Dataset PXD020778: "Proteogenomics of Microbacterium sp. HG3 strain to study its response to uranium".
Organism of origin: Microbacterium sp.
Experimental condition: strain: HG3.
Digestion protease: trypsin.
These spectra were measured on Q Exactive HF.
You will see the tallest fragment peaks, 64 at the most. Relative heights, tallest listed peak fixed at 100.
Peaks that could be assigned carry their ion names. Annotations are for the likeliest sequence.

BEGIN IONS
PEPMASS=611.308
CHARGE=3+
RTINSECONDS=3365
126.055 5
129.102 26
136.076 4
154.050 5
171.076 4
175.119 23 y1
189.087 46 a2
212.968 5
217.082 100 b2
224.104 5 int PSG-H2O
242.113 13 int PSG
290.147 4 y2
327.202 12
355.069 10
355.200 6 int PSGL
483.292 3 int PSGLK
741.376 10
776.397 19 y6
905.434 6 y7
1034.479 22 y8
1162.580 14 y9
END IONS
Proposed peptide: SEVPSGLKEEPFELDR
Est. probability: 90%
Share of listed intensity explained: 77%; Observed mass: 1830.902 Da